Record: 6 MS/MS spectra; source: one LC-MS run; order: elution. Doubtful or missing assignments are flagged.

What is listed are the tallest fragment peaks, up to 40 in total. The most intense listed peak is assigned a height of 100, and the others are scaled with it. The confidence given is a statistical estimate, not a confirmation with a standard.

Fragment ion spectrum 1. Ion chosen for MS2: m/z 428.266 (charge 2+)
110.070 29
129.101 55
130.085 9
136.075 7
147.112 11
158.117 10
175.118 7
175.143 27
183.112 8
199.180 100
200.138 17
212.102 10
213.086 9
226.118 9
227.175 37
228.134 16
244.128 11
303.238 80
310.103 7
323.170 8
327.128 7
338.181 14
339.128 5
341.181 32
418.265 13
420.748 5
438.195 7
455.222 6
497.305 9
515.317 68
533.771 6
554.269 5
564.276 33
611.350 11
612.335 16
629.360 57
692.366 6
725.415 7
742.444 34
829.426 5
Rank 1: ILNPDK[Dimethyl]K (prob. 90%)
Modifications: dimethylation on K6; Backbone bonds with an ion: 6 of 6
Ions assigned: 129.101 y1-H2O | 130.085 y1-NH3 | 147.112 y1 | 199.180 a2 | 200.138 internal LN-CO | 212.102 internal NP | 213.086 internal PD | 227.175 b2 | 228.134 internal LN | 303.238 y2 | 327.128 internal NPD | 418.265 y3 | 497.305 y4-H2O | 515.317 y4 | 611.350 y5-H2O | 612.335 y5-NH3 | 629.360 y5 | 725.415 y6-NH3 | 742.444 y6

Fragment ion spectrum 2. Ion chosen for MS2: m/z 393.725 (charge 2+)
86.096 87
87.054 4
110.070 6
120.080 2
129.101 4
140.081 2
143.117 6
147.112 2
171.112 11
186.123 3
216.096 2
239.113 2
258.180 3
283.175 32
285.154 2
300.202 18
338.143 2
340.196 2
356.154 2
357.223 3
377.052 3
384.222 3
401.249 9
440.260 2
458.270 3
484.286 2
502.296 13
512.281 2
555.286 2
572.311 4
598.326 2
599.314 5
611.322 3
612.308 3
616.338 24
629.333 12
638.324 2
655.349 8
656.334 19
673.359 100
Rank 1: IGNTTPR[Dimethyl] (prob. 90%)
Modifications: dimethylation on R7; Backbone bonds with an ion: 5 of 6
Ions assigned: 86.096 L/I immonium | 87.054 N immonium | 143.117 a2 | 171.112 b2 | 186.123 y1-NH3 | 216.096 internal NT | 283.175 y2-NH3 | 285.154 b3 | 300.202 y2 | 384.222 y3-NH3 | 401.249 y3 | 484.286 y4-H2O | 502.296 y4 | 598.326 y5-H2O | 599.314 y5-NH3 | 616.338 y5 | 655.349 y6-H2O | 656.334 y6-NH3 | 673.359 y6

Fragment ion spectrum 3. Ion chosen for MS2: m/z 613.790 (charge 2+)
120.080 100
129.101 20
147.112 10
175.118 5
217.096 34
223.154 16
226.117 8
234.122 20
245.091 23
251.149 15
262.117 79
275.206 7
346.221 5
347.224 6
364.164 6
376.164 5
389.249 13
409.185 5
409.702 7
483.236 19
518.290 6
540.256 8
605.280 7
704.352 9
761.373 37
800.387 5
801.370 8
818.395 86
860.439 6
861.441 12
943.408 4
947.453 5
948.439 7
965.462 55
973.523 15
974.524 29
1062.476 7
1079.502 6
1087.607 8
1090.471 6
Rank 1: FNFGGGEQ[Deamidated]NKK (prob. 90%) or FNFGGGEQN[Deamidated]KK (prob. 5%)
Modifications: deamidation on Q8; Backbone bonds with an ion: 9 of 10
Ions assigned, assuming the first: 120.080 F immonium | 129.101 y1-H2O | 147.112 y1 | 234.122 a2 | 245.091 b2-NH3 | 262.117 b2 | 275.206 y2 | 389.249 y3 | 409.185 b3 | 409.702 y8++ | 483.236 y9++ | 518.290 y4 | 540.256 y10++ | 605.280 p-NH3++ | 704.352 y6 | 761.373 y7 | 800.387 y8-H2O | 801.370 y8-NH3 | 818.395 y8 | 947.453 y9-H2O | 948.439 y9-NH3 | 965.462 y9 | 1079.502 y10

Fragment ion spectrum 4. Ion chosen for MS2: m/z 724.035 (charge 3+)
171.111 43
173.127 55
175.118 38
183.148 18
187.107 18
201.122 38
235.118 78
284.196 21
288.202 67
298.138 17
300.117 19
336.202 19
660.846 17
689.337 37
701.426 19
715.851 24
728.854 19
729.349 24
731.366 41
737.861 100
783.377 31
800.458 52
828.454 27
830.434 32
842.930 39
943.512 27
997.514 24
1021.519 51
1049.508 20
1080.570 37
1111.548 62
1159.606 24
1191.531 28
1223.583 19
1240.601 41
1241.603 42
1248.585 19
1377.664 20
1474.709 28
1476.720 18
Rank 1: GLLSDPIPHC[Carbamidomethyl]HIVSTTTHK[Carbamidomethyl] (prob. 35%) or GLLSDPIPHC[Carbamidomethyl]HIVSTTTH[Carbamidomethyl]K (prob. 35%)
Ions assigned, assuming the first: 171.111 b2 | 173.127 internal LS-CO | 187.107 y1-NH3 | 201.122 internal LS | 235.118 internal PH | 284.196 b3 | 300.117 internal SDP | 689.337 y11++ | 728.854 y12-H2O++ | 729.349 y12-NH3++ | 731.366 y6 | 737.861 y12++ | 830.434 y7 | 842.930 y14++ | 943.512 y8 | 1080.570 y9 | 1223.583 y10-NH3 | 1240.601 y10 | 1241.603 y10 iso1 | 1377.664 y11 | 1474.709 y12

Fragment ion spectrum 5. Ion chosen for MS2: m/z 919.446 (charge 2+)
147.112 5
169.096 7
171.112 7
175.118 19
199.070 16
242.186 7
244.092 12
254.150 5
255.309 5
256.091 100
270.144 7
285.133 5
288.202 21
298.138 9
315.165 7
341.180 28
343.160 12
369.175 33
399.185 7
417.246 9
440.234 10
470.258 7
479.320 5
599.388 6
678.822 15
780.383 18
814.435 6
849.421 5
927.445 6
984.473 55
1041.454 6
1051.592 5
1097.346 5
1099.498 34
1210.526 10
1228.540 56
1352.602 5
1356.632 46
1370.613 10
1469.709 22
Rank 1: [Delta:H(2)C(2)]-DGGLIKEDGFSFEEIR (prob. 90%)
Modifications: an acetaldehyde adduct on the N-terminus; Backbone bonds with an ion: 12 of 15
Ions assigned: 171.112 internal GL | 175.118 y1 | 199.070 b2 | 242.186 internal IK | 256.091 b3 | 288.202 y2 | 341.180 a4 | 369.175 b4 | 417.246 y3 | 678.822 y11++ | 780.383 y6 | 927.445 y7 | 984.473 y8 | 1099.498 y9 | 1210.526 y10-H2O | 1228.540 y10 | 1356.632 y11 | 1469.709 y12

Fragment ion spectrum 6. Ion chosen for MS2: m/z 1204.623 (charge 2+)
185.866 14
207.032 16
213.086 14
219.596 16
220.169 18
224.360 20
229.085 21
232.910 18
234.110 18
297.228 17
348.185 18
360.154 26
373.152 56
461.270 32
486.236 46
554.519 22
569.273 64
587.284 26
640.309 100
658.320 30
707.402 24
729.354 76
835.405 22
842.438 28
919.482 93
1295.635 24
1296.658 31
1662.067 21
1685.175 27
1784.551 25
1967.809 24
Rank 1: [Delta:H(2)C(2)]-MNTITAAITAVGGYVPDFVLSNK (prob. 40%)
Ions assigned: 213.086 internal PD | 348.185 y3 | 360.154 internal PDF | 373.152 b3 | 461.270 y4 | 486.236 b4 | 569.273 b5-H2O | 587.284 b5 | 640.309 b6-H2O | 658.320 b6 | 707.402 y6 | 729.354 b7 | 842.438 b8 | 919.482 y8

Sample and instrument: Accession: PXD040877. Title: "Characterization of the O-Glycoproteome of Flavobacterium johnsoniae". The specimen is from Flavobacterium johnsoniae UW101. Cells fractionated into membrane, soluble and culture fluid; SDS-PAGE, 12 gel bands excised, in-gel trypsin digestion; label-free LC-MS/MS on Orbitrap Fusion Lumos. The sample: strain: UW101; material: soluble fraction; extract: SDS-PAGE gel bands, trypsin digest. The digesting enzyme was trypsin. The mass spectrometer used for acquisition was Orbitrap Fusion Lumos.